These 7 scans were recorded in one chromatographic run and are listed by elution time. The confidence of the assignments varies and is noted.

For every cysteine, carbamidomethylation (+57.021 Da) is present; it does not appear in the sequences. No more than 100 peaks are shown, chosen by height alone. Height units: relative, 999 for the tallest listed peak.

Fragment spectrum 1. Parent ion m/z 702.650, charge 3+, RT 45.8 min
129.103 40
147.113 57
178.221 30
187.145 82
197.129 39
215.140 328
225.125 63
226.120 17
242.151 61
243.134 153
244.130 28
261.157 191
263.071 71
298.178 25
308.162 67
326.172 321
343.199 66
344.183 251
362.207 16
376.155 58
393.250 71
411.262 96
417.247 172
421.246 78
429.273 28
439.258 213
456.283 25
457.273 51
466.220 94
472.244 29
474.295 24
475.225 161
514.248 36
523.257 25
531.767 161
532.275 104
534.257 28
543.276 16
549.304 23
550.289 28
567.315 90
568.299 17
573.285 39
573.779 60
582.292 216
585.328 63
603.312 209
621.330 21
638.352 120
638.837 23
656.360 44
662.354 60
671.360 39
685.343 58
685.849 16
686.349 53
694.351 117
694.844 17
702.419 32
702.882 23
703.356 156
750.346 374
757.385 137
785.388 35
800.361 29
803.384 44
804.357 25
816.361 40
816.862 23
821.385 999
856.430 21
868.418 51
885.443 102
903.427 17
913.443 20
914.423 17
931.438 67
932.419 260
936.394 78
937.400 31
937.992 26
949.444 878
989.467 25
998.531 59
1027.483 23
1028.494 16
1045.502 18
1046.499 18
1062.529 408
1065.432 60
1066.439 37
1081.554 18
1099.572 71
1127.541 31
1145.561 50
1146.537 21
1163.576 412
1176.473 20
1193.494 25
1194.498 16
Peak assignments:
147.113  y1 +K
362.207  y3 +SQ
534.257  y5 +GD
936.394  y9
1065.432  y10 +E
1193.494  y11 +Q
816.361  y16++
263.071  b2 +DM[Oxidation]
376.155  b3 +I
475.225  b4 +V
800.361  b8
913.443  b9 +L
129.103  y1-H2O
1176.473  y11-NH3
1163.576  b12-CH4SO
816.862  y16++ isotope
937.400  y9 isotope
1066.439  y10 isotope
1194.498  y11 isotope
Likeliest peptide: DM[Oxidation]IVGPGNLQEGESEGDSQK - 90%
Monoisotopic mass: 2104.9219 Da
Stretches of unproven order: D1-M2, G5-N8, G12-E15, G16-D17, S18-Q19

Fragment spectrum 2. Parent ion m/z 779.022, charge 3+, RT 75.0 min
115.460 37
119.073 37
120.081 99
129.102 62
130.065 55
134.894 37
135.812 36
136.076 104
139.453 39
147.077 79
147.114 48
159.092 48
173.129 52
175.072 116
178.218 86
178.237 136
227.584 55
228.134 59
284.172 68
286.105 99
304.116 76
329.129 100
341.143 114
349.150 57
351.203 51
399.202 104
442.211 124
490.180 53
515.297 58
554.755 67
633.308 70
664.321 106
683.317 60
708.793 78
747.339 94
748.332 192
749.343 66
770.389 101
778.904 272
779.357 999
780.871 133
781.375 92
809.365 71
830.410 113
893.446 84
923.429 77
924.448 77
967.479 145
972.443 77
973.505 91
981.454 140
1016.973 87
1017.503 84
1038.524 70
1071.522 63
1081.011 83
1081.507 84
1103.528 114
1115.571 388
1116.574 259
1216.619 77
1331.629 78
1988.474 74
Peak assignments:
147.114  y1 +K
284.172  y2 +H
399.202  y3 +D
633.308  y5 +YA
748.332  y6 +N[Deamidated]
1103.528  y9 +NQI
1216.619  y10 +L
780.871  y13++ +TDQ
830.410  y14++ +V
923.429  y15++ +W
1081.011  y18++ +EAD
175.072  b2 +SS
304.116  b3 +E
490.180  b5 +AD
129.102  y1-H2O
972.443  y8-NH3
664.321  y11-NH3++
286.105  b3-H2O
147.077  a2
136.076  imm Y
159.092  imm W
781.375  y13++ isotope
1081.507  y18++ isotope
Likeliest peptide: SSEADWVTDQLNQIN[Deamidated]YADHK - 95%
Monoisotopic mass: 2334.0400 Da
Stretches of unproven order: A4-D5, T8-Q10, N12-I14, Y16-A17

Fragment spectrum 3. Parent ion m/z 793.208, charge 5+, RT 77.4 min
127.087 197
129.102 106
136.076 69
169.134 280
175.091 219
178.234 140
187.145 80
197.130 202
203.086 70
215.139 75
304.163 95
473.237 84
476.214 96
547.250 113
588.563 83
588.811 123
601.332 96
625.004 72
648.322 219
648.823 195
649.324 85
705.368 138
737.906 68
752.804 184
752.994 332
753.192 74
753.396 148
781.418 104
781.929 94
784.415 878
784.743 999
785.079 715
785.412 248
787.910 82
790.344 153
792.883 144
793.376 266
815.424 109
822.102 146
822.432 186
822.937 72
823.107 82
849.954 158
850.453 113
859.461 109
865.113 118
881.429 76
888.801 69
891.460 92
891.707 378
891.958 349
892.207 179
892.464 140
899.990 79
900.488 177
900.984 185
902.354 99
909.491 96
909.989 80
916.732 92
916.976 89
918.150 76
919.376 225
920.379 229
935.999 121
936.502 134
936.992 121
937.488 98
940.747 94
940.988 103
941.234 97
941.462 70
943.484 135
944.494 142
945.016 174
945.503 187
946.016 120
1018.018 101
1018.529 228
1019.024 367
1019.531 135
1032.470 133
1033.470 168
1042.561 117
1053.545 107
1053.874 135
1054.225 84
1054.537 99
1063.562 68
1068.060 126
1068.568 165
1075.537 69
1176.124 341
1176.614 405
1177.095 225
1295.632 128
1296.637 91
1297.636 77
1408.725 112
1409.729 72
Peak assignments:
815.424  y8
943.484  y9 +Q
1042.561  y10 +V
737.906  y14++
781.418  y15++ +S
849.954  y16++ +H
1176.124  y22++
784.415  y22+++
822.102  y23+++ +I
865.113  y24+++ +E
888.801  y25+++ +A
1053.545  y29+++
203.086  b2 +AM
900.488  b8
1075.537  b19++
129.102  y1-H2O
175.091  a2
136.076  imm Y
784.743  y22+++ isotope
785.079  y22+++ 2nd isotope
785.412  y22+++ 3rd isotope
822.432  y23+++ isotope
850.453  y16++ isotope
944.494  y9 isotope
1053.874  y29+++ isotope
Likeliest peptide: AMPVFEKPFYSAEIPENAQLHSPVVHVQANSPEGLK at M+1 - 98%
Monoisotopic mass: 3959.9880 Da
Stretches of unproven order: A1-M2, P3-K7, F9-S11, P15-Q19, P23-H26, A29-K36

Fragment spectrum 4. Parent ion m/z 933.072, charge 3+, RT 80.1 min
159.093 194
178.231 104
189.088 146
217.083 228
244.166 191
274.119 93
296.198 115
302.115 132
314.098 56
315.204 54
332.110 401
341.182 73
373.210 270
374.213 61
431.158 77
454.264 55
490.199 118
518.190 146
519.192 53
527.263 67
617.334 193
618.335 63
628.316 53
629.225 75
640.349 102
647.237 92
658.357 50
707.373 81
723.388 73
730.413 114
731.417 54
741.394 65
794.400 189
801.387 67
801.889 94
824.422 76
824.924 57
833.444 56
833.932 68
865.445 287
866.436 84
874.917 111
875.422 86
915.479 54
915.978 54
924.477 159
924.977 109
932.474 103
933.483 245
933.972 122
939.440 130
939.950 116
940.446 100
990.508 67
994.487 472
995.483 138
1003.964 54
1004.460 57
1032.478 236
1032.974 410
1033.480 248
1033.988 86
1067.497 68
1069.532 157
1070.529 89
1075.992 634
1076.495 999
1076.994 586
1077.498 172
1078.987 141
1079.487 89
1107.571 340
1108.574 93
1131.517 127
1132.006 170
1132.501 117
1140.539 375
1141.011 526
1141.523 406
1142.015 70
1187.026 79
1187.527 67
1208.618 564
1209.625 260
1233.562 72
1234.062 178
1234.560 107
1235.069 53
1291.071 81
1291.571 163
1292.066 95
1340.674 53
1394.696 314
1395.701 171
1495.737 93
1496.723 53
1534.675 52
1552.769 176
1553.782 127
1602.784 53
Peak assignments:
373.210  y3 +PEK
617.334  y5 +PF
730.413  y6 +L
1069.532  y9 +HSD
1340.674  y12 +TVA
801.387  y14++ +TC
874.917  y15++ +F
939.440  y16++ +E
1003.964  y17++ +E
1032.478  y18++ +G
1075.992  y19++ +S
1233.562  y21++ +WE
1291.071  y22++ +D
217.083  b2 +SE
332.110  b3 +D
518.190  b4 +W
647.237  b5 +E
1067.497  y19-NH3++
1131.517  y20-H2O++
314.098  b3-H2O
629.225  b5-H2O
189.088  a2
490.199  a4
431.158  int EDW
159.093  imm W
374.213  y3 isotope
519.192  b4 isotope
618.335  y5 isotope
731.417  y6 isotope
801.889  y14++ isotope
875.422  y15++ isotope
939.950  y16++ isotope
940.446  y16++ 2nd isotope
1004.460  y17++ isotope
1032.974  y18++ isotope
1033.480  y18++ 2nd isotope
1033.988  y18++ 3rd isotope
1070.529  y9 isotope
1076.495  y19++ isotope
1076.994  y19++ 2nd isotope
1077.498  y19++ 3rd isotope
1234.062  y21++ isotope
1234.560  y21++ 2nd isotope
1235.069  y21++ 3rd isotope
1291.571  y22++ isotope
1292.066  y22++ 2nd isotope
Likeliest peptide: SEDWESGEEFTCTVAHSDLPFPEK - 99%
Monoisotopic mass: 2796.1861 Da
Stretches of unproven order: S1-E2, T11-C12, T13-A15, H16-D18, P20-F21, P22-K24

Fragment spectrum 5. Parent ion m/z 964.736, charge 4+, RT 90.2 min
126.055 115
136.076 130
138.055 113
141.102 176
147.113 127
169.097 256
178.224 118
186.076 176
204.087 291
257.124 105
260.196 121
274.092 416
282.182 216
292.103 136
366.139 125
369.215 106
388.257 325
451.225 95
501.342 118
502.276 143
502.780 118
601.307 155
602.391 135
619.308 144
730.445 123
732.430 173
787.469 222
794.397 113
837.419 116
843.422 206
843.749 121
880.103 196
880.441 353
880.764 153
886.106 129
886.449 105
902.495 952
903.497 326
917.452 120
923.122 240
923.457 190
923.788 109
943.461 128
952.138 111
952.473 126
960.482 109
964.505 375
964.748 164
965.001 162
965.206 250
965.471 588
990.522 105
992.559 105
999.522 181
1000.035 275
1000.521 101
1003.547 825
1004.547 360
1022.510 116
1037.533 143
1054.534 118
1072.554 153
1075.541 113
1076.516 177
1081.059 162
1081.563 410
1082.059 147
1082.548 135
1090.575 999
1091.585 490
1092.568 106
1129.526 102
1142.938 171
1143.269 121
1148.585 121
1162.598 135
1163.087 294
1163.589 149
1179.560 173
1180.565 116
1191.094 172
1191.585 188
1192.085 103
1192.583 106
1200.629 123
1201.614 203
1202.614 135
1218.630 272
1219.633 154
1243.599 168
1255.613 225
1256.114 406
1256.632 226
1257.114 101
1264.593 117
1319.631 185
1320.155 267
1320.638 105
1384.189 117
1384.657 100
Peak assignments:
147.113  y1 +K
260.196  y2 +L
388.257  y3 +Q
501.342  y4 +I
602.391  y5 +T
730.445  y6 +Q
787.469  y7 +G
902.495  y8 +N[Deamidated]
1003.547  y9 +T
502.276  y9++
1090.575  y10 +S
1218.630  y11 +Q
169.097  b2 +AP
282.182  b3 +I
369.215  b4 +S
619.308  b6 +SY
992.559  b9 +IFL
999.522  b17++
1081.059  b18++ +Y
1162.598  b19++ +Y
1191.094  b20++ +G
794.397  b20+++
1255.613  b21++ +E
837.419  b21+++
1319.631  b22++ +Q
880.103  b22+++
1072.554  y10-H2O
1200.629  y11-H2O
1201.614  y11-NH3
601.307  b6-H2O
990.522  b17-H2O++
141.102  a2
960.482  precursor-NH3++++
257.124  int QQ
136.076  imm Y
502.780  y9++ isotope
880.441  b22+++ isotope
903.497  y8 isotope
1004.547  y9 isotope
1081.563  b18++ isotope
1082.059  b18++ 2nd isotope
1091.585  y10 isotope
1202.614  y11-NH3 isotope
1219.633  y11 isotope
1256.114  b21++ isotope
Likeliest peptide: APISSYIFLCFPHIHTIYYGEQQSTN[Deamidated]GQTIQLK - 90%
Monoisotopic mass: 3854.8978 Da
Stretches of unproven order: A1-P2, S5-Y6, I7-L9, C10-I17

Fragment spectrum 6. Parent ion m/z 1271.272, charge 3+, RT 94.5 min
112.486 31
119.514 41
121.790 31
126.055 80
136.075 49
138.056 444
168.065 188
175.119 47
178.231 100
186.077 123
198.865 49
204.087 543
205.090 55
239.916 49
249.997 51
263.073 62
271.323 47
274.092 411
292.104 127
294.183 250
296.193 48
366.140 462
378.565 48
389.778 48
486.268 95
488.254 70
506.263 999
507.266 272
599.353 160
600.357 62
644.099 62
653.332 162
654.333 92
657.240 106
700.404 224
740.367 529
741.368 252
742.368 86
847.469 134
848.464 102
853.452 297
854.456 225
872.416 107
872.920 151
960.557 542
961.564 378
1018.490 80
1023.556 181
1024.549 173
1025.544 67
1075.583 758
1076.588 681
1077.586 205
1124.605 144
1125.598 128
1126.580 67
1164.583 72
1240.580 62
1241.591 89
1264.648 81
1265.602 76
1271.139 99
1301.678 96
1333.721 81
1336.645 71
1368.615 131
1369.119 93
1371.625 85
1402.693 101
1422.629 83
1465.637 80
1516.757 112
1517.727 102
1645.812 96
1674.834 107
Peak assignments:
294.183  y2 +FK
506.263  y4 +PD
653.332  y5 +F
740.367  y6 +S
853.452  y7 +I
1023.556  y9 +GI
1124.605  y10 +T
1402.693  y12 +DY
486.268  b4
599.353  b5 +L
700.404  b6 +T
847.469  b7 +F
960.557  b8 +I
1075.583  b9 +D
1301.678  b11 +PE
488.254  y4-H2O
263.073  int DM[Oxidation]
136.075  imm Y
507.266  y4 isotope
600.357  b5 isotope
654.333  y5 isotope
741.368  y6 isotope
742.368  y6 2nd isotope
854.456  y7 isotope
961.564  b8 isotope
1076.588  b9 isotope
1077.586  b9 2nd isotope
Likeliest peptide: RETVLTFIDPEGSEVDM[Oxidation]VEENDYTGIISFPDFK at M+3 - 85%; else RETVLTFIDPEGSEVDM[Oxidation]VEEN[Deamidated]DYTGIISFPDFK at M+2 - 15%
Monoisotopic mass: 3807.7713 Da
Stretches of unproven order: R1-V4, P10-E11, G12-N21, D22-Y23, G25-I26, P30-D31, F32-K33

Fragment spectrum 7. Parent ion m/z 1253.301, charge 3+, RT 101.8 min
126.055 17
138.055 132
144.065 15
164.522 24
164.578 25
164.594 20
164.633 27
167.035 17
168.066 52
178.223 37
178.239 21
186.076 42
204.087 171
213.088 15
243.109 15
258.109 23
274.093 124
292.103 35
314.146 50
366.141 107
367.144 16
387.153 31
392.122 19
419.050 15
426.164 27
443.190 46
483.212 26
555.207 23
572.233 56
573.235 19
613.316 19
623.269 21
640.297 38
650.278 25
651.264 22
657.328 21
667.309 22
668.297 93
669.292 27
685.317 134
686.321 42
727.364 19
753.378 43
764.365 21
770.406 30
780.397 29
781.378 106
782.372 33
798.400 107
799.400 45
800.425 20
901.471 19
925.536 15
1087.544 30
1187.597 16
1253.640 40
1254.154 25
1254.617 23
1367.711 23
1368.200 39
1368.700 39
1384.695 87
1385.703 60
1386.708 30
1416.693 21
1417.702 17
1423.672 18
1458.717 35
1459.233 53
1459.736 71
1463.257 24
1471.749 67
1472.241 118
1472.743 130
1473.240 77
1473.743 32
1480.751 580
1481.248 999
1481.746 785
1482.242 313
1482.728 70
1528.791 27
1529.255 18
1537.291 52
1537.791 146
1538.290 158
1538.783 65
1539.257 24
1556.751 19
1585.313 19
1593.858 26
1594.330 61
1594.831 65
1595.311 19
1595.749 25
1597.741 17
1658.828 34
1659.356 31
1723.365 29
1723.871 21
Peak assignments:
800.425  y7
901.471  y8 +T
1087.544  y10 +GE
1384.695  y13 +PTV
1556.751  y15 +GD
1367.711  y26++
1480.751  y28++ +PE
1537.291  y29++ +L
1593.858  y30++ +L
314.146  b3 +ANQ
443.190  b4 +E
572.233  b5 +E
685.317  b6 +L
798.400  b7 +L
1471.749  y28-H2O++
1528.791  y29-NH3++
1585.313  y30-NH3++
426.164  b4-NH3
555.207  b5-NH3
667.309  b6-H2O
668.297  b6-NH3
780.397  b7-H2O
781.378  b7-NH3
770.406  a7
213.088  int DP
243.109  int NQ
258.109  int QE
387.153  int QEE
573.235  b5 isotope
686.321  b6 isotope
799.400  b7 isotope
1385.703  y13 isotope
1386.708  y13 2nd isotope
1472.241  y28-H2O++ isotope
1472.743  y28-H2O++ 2nd isotope
1473.240  y28-H2O++ 3rd isotope
1481.248  y28++ isotope
1481.746  y28++ 2nd isotope
1482.242  y28++ 3rd isotope
1537.791  y29++ isotope
1538.290  y29++ 2nd isotope
1538.783  y29++ 3rd isotope
Likeliest peptide: ANQEELLPEGSITLIILLTDGDPTVGETNPSNIQK plus a potassium ion in place of a proton (+37.956 Da), site not determined - 40%

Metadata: enzyme=trypsin. Instrument = Orbitrap Fusion Lumos; fragmentation = HCD.